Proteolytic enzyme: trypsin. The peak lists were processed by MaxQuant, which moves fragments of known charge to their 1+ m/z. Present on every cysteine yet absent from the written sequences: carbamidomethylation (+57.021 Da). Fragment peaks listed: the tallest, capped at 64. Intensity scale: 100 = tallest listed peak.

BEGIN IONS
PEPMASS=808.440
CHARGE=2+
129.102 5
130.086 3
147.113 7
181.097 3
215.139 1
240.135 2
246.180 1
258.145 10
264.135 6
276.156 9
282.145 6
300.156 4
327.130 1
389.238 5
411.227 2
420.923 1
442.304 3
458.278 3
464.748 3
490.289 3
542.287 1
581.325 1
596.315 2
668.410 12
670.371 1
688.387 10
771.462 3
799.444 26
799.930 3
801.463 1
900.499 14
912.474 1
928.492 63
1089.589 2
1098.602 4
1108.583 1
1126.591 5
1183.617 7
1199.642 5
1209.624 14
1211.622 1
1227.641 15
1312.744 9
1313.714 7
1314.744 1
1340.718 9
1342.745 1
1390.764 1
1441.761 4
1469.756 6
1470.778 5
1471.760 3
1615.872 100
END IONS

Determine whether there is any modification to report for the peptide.
Negative.

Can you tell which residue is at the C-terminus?
Lysine, symbol K.

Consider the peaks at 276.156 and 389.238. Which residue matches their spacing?
The match is leucine or isoleucine (L/I): gap 113.082, residue mass 113.084.

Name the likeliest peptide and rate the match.
RITSPLMEPTTIEK, confident, 99%

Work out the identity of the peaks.
129.102: y1-H2O, 130.086: y1-NH3, 147.113: y1, 215.139: internal-IT, 258.145: y2-H2O, 276.156: y2, 282.145: internal-PTT-H2O, 300.156: internal-PTT, 389.238: y3, 458.278: b4, 464.748: b8++, 490.289: y4, 668.410: b6, 670.371: y6-H2O, 688.387: y6, 799.444: b7, 799.930: precursor-NH3++, 900.499: a8, 928.492: b8, 1098.602: a10, 1108.583: b10-H2O, 1126.591: b10, 1199.642: a11, 1209.624: b11-H2O, 1227.641: b11, 1340.718: b12, 1441.761: y13-H2O, 1469.756: b13, 1615.872: precursor

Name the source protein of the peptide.
Proteasome subunit alpha type (LOC118279178, A0A2H1VS21, Spodoptera frugiperda), residues 53 to 66; the same sequence is also encoded elsewhere (other genes: 1).

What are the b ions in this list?
b4, b6, b7, b8, b10, b11, b12 and b13.

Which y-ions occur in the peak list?
y1, y2, y3, y4 and y6.

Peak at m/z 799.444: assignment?
Identity of m/z 799.444: b7 - the first 7 residues (RITSPLM), charge 1+.